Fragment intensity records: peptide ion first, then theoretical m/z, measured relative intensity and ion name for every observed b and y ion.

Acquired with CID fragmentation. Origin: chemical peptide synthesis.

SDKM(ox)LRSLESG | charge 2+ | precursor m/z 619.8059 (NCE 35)
203.066	1	b(2)
292.114	5	y(3)
331.161	5	b(3)
374.195	3	b(6)(2+)
381.211	1	y(7)(2+)
405.198	3	y(4)
417.711	3	b(7)(2+)
454.729	2	y(8)(2+)
474.253	12	b(8)(2+)
478.197	7	b(4)
492.230	4	y(5)
518.776	100	y(9)(2+)
538.774	54	b(9)(2+)
576.290	14	y(10)(2+)
582.290	48	b(10)(2+)
591.281	16	b(5)
648.331	18	y(6)
747.382	12	b(6)
761.415	17	y(7)
834.414	7	b(7)
908.451	26	y(8)
947.498	20	b(8)
1036.546	2	y(9)
1076.541	6	b(9)

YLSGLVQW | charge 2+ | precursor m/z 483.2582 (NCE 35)
205.097	31	y(1)
277.155	59	b(2)
333.156	10	y(2)
364.187	1	b(3)
421.208	1	b(4)
432.224	2	y(3)
633.361	19	b(6)
689.362	100	y(6)
761.419	44	b(7)

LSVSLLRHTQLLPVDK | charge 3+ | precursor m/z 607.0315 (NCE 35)
201.123	5	b(2)
229.634	2	y(4)(2+)
262.140	6	y(2)
387.224	2	b(4)
453.780	6	b(8)(2+)
457.271	4	y(8)(2+)
458.261	23	y(4)
500.308	1	b(5)
504.303	6	b(9)(2+)
525.801	6	y(9)(2+)
568.333	16	b(10)(2+)
571.345	10	y(5)
624.875	27	b(11)(2+)
660.393	41	y(11)(2+)
681.417	38	b(12)(2+)
684.429	12	y(6)
716.935	25	y(12)(2+)
729.943	6	b(13)(2+)
760.451	100	y(13)(2+)
769.493	6	b(7)
779.477	14	b(14)(2+)
809.986	75	y(14)(2+)
812.488	8	y(7)
836.991	46	b(15)(2+)
853.502	45	y(15)(2+)
906.552	7	b(8)
913.535	5	y(8)
1050.594	2	y(9)
1248.742	2	b(11)
1361.826	3	b(12)

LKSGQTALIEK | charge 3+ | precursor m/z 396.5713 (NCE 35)
147.113	8	y(1)
242.186	21	b(2)
251.665	12	y(4)(2+)
257.653	4	b(5)(2+)
276.155	8	y(2)
287.184	8	y(5)(2+)
308.177	8	b(6)(2+)
337.708	8	y(6)(2+)
343.695	25	b(7)(2+)
389.239	42	y(3)
456.779	8	b(9)(2+)
473.764	25	y(9)(2+)
502.324	100	y(4)
514.298	8	b(5)
521.301	4	b(10)(2+)
537.811	17	y(10)(2+)
573.361	25	y(5)
615.346	4	b(6)
674.408	17	y(6)
686.383	8	b(7)

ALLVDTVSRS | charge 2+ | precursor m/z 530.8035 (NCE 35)
185.128	12	b(2)
262.151	5	y(2)
298.213	13	b(3)
349.183	11	y(3)
382.201	5	y(7)(2+)
397.281	14	b(4)
438.743	100	y(8)(2+)
448.251	5	y(4)
478.282	38	b(9)(2+)
495.285	4	y(9)(2+)
512.308	36	b(5)
549.299	8	y(5)
613.356	5	b(6)
664.326	33	y(6)
712.424	8	b(7)
763.394	20	y(7)
799.456	4	b(8)
876.479	32	y(8)
955.557	3	b(9)

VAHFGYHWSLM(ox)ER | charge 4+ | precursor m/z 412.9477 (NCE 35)
171.113	2	b(2)
175.119	3	y(1)
226.102	6	y(3)(2+)
282.644	2	y(4)(2+)
304.162	18	y(2)
308.172	2	b(3)
333.493	3	b(8)(3+)
362.503	12	b(9)(3+)
400.198	2	b(10)(3+)
406.696	4	b(7)(2+)
447.873	6	y(10)(3+)
449.210	8	b(11)(3+)
451.197	28	y(3)
487.729	1	y(7)(2+)
493.559	8	y(11)(3+)
499.735	2	b(8)(2+)
512.262	5	b(5)
517.238	100	y(12)(3+)
543.251	37	b(9)(2+)
564.281	3	y(4)
569.261	2	y(8)(2+)
597.772	3	y(9)(2+)
599.793	21	b(10)(2+)
651.313	3	y(5)
671.306	4	y(10)(2+)

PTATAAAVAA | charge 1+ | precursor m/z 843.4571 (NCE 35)
371.193	4	b(4)
442.230	5	b(5)
513.267	12	b(6)
574.320	1	y(7)
584.304	37	b(7)
683.372	100	b(8)
754.409	83	b(9)

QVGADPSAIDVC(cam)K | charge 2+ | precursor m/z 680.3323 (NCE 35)
228.134	4	b(2)
307.143	7	y(2)
353.184	1	y(6)(2+)
356.193	3	b(4)
406.212	5	y(3)
445.226	10	y(8)(2+)
471.220	9	b(5)
502.740	2	y(9)(2+)
521.239	26	y(4)
538.258	1	y(10)(2+)
566.769	5	y(11)(2+)
616.303	3	y(12)(2+)
634.323	13	y(5)
705.360	5	y(6)
726.342	1	b(8)
792.392	3	y(7)
839.426	4	b(9)
889.445	100	y(8)
954.453	2	b(10)
1004.472	23	y(9)
1053.521	2	b(11)
1075.509	2	y(10)
1132.530	26	y(11)